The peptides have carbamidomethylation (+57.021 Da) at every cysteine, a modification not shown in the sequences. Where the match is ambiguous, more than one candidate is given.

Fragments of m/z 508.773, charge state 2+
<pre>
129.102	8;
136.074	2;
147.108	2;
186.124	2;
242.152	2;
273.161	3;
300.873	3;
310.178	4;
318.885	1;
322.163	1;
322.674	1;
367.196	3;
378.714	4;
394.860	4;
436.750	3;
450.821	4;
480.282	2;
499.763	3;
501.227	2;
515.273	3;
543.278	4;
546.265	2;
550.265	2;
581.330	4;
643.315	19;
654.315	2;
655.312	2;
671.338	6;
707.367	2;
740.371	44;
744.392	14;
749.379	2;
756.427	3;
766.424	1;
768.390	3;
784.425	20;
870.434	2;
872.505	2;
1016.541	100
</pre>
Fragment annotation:
ion	m/z
y2 +YK	310.178
y3 +G	367.196
y4 +L	480.282
y5 +T	581.330
y6 +Y	744.392
y7 +K	872.505
y7++	436.750
b3 +SGK	273.161
b7	707.367
b8 +Y	870.434
y1-H2O	129.102
precursor-H2O++	499.763
precursor	1016.541
imm(Y)	136.074
Candidates, best first:
1. SGKYTLGYK [good]
Modifications: none | Chemical formula: C47H73N11O14 | Precursor neutral mass: 1015.531 Da

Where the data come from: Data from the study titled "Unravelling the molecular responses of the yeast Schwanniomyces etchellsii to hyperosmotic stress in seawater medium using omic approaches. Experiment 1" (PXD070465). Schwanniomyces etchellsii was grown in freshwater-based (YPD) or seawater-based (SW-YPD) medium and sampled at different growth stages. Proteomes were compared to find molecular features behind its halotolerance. Protease used: trypsin. Data were collected on TripleTOF 6600+.